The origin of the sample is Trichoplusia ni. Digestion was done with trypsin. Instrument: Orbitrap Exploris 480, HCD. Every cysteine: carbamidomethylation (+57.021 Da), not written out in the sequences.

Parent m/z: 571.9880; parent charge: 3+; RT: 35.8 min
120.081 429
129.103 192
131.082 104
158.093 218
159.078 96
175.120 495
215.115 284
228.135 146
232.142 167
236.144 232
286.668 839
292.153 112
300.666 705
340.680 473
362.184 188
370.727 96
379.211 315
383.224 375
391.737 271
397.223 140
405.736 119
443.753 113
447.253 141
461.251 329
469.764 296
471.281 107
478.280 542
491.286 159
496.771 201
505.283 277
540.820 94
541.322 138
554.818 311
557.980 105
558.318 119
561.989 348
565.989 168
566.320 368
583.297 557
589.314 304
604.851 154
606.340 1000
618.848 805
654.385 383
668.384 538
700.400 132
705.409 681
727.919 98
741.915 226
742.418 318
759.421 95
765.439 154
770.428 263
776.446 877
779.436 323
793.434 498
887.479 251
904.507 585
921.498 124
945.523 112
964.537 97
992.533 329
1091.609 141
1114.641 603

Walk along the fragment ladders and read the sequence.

For precursor m/z 571.9880 and charge 3+: neutral mass 1712.942 Da.

y ladder from the C-terminus, baseline water + proton = 19.018:
y1 175.120: +156.102 = R
y2 232.142: +57.022 = G
y3 379.211: +147.069 = F
y4 478.280: +99.069 = V
y5 606.340: +128.060 = Q
y6 705.409: +99.069 = V
y7 776.446: +71.037 = A
y8 904.507: +128.061 = Q
y10 1114.641: +210.134 = tentatively L/I + P, order unknown
From the final y ion to the full peptide (MH+): 599.31 = a gap that this step does not resolve

b ladder, starting at 1.007 for a proton, read from the N-terminus:
b2 159.078: +158.071 = tentatively A + S, or G + T, order unknown
b4 471.281: +312.203 = maybe R + R

Given the precursor mass, the b ion at 471.281 and the y ion at 1114.641 break bonds that are 129.03 apart: E

The steps fix (158.071 Da)(312.203 Da)E(210.134 Da)QAVQVFGR, where a mass stands for residues that they leave open.

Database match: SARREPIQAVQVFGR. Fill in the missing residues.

158.071 Da is SA, whose residues add up to 158.069.
312.203 Da is RR, whose residues add up to 312.202.
210.134 Da is PI, whose residues add up to 210.137.
The peptide's calculated mass is 1712.943 Da.

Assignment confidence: 0.99
Fragment annotation:
  175.120 y1
  232.142 y2
  379.211 y3
  478.280 y4
  606.340 y5
  705.409 y6
  776.446 y7
  904.507 y8
  1114.641 y10
  700.400 y12(2+)
  159.078 b2
  158.093 b3(2+)
  471.281 b4
  236.144 b4(2+)
  300.666 b5(2+)
  405.736 b7(2+)
  469.764 b8(2+)
  505.283 b9(2+)
  554.818 b10(2+)
  618.848 b11(2+)
  668.384 b12(2+)
  741.915 b13(2+)
  770.428 b14(2+)
  215.115 y2-NH3
  362.184 y3-NH3
  461.251 y4-NH3
  589.314 y5-NH3
  759.421 y7-NH3
  887.479 y8-NH3
  583.297 b5-NH3
  292.153 b5-NH3(2+)
  340.680 b6-NH3(2+)
  793.434 b7-NH3
  397.223 b7-NH3(2+)
  921.498 b8-NH3
  992.533 b9-NH3
  496.771 b9-NH3(2+)
  1091.609 b10-NH3
  131.082 a2
  565.989 precursor-H2O(3+)
  566.320 precursor-NH3(3+)
  228.135 internal-VQ
  120.081 immonium F
  742.418 b13(2+)+i